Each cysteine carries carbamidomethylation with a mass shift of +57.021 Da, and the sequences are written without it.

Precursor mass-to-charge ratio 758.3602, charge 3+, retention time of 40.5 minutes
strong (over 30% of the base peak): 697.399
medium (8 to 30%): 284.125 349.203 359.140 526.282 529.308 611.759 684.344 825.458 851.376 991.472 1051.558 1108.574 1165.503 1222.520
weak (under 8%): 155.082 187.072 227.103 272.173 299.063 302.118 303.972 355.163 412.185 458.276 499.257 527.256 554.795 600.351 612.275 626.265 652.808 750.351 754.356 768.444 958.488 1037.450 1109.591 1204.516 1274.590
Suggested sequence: GPM(+15.99)GPP(+15.99)GPQGEQGPEGAPAASVPR (weak, 60%); alternatively GP(+15.99)MGPP(+15.99)GPQGEQGPEGAPAASVPR (very weak, 5%)
Observed mass: 2272.059 Da
Fragment annotation for the leading candidate: {"b2": 155.082, "internal-GE": 187.072, "internal-PE": 227.103, "y2": 272.173, "internal-GPE": 284.125, "b3": 302.118, "y7²⁺": 349.203, "internal-PEGA": 355.163, "b4": 359.140, "internal-PQGE": 412.185, "y4": 458.276, "y11²⁺": 526.282, "y5": 529.308, "y12²⁺": 554.795, "y6": 600.351, "b7": 626.265, "y7": 697.399, "y8": 768.444, "y9": 825.458, "b9": 851.376, "b11": 1037.450, "y11": 1051.558, "y12": 1108.574, "b12": 1165.503, "b13-H2O": 1204.516, "b13": 1222.520}

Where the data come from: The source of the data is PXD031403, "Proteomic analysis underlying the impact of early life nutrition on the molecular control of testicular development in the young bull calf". Organism of origin: Bos taurus. The sample: material: testes parenchyma. Proteins were proteolysed with trypsin. Instrument = Q Exactive; fragmentation = HCD.